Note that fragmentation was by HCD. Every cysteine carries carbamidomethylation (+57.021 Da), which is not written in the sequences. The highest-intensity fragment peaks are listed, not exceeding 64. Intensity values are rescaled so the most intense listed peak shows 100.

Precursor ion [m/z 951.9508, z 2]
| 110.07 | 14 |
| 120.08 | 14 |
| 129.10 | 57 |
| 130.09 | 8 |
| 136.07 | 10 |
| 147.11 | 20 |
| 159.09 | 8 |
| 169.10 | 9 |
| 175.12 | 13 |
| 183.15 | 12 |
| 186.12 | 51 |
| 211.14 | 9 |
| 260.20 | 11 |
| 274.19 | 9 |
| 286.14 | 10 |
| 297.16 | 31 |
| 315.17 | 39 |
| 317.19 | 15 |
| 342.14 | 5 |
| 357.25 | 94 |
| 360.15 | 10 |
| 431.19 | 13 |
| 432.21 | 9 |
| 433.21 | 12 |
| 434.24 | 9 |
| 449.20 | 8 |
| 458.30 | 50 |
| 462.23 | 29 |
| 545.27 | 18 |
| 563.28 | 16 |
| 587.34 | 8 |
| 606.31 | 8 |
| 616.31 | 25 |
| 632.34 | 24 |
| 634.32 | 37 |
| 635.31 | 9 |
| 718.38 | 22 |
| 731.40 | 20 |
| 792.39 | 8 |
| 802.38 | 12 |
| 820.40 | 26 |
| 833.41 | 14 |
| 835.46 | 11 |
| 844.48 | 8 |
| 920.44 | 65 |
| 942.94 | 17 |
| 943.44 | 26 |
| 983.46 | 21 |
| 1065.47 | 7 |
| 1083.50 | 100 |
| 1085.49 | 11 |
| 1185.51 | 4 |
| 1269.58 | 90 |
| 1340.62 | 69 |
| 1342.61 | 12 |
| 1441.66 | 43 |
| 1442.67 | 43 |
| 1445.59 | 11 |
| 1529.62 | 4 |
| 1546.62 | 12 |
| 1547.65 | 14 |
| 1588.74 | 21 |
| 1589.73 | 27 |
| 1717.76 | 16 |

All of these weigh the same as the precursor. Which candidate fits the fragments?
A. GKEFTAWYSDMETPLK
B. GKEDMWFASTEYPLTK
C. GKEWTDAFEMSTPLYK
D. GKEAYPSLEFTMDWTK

A
Count of matched b and y ions: 22 for A, 7 for B, 5 for C and 6 for D.

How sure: 99%
Peaks accounted for:
- 1083.50: y9
- 357.25: y3
- 1269.58: y10
- 1340.62: y11
- 920.44: y8
- 129.10: y1-H2O
- 186.12: b2
- 458.30: y4
- 1442.67: y12+i
- 1441.66: y12
- 315.17: b3
- 634.32: b6
- 297.16: b3-H2O
- 462.23: b4
- 1589.73: y13+i
- 943.44: precursor-NH3(2+)
- 820.40: b7
- 616.31: b6-H2O
- 718.38: y6
- 983.46: b8
- 1588.74: y13
- 147.11: y1
- 545.27: b5-H2O
- 942.94: precursor-H2O(2+)
- 563.28: b5
- 833.41: y7
- 120.08: immonium F
- 802.38: b7-H2O
- 183.15: int(PL-CO)
- 1445.59: b12
- 260.20: y2
- 136.07: immonium Y
- 211.14: int(PL)
- 169.10: b2-NH3
- 434.24: a4
- 587.34: y5
- 130.09: y1-NH3
- 159.09: immonium W
- 449.20: int(EFTA)
- 1185.51: b10
- 1529.62: b13-NH3